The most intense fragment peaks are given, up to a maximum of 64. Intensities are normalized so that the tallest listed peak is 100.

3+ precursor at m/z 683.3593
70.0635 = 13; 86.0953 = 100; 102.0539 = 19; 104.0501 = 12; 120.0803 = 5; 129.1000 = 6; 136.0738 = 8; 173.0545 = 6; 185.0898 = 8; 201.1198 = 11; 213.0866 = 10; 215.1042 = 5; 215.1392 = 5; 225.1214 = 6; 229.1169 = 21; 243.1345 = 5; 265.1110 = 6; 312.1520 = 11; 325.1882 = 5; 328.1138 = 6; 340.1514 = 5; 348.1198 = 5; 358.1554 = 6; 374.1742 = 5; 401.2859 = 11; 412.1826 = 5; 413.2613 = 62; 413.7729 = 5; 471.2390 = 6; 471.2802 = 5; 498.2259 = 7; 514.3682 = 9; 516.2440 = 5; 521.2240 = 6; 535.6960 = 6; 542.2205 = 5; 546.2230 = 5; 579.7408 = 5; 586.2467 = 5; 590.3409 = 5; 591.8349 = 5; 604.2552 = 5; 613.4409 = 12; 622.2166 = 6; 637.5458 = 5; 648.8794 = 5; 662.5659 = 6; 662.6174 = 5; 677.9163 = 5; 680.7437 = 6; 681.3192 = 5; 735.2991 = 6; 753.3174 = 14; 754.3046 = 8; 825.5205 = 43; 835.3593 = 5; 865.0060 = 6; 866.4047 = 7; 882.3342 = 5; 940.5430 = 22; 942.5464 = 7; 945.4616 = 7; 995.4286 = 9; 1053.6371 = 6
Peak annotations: 401.2859 -> y3 +LLR; 514.3682 -> y4 +I; 613.4409 -> y5 +V; 825.5205 -> y7 +PD; 413.2613 -> y7^2; 940.5430 -> y8 +D; 1053.6371 -> y9 +I; 591.8349 -> y10^2 +E; 229.1169 -> b2 +ID; 521.2240 -> b4 +YE; 753.3174 -> b6 +TM; 866.4047 -> b7 +L; 995.4286 -> b8 +E; 374.1742 -> b3-H2O; 604.2552 -> b5-H2O; 735.2991 -> b6-H2O; 201.1198 -> a2; 185.0898 -> internal DP-CO; 213.0866 -> internal DP; 215.1042 -> internal DV; 215.1392 -> internal LE-CO; 225.1214 -> internal LE-H2O; 243.1345 -> internal LE; 312.1520 -> internal PDV; 328.1138 -> internal DPD; 70.0635 -> imm(P); 86.0953 -> imm(L/I); 102.0539 -> imm(E); 104.0501 -> imm(M); 136.0738 -> imm(Y)
Candidate sequences: {"IDYETMLEIDPDVILLR": "confident"}
Monoisotopic mass: 2047.0547 Da | Backbone bonds with an ion: 10 of 16 | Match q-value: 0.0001 | Protein's organism: Haloferax mediterranei | Observed mass: 2047.056 Da

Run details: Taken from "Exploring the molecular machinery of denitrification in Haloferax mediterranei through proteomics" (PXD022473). The sample was taken from Haloferax mediterranei ATCC 33500. Conditions of this sample: strain: R-4 (ATCC 33500); material: membrane fraction (detergent micelles); genotype: wild type; treatment: anaerobic with 50 mM nitrate (denitrifying); time: 6 days anaerobic incubation; medium: 20% salt water with 0.5% yeast extract; extract: Triton X-100 solubilised membrane proteins; method: reversed-phase peptide LC, positive ESI QTOF, Auto MS/MS. Enzyme used for proteolysis: trypsin. These are CID spectra.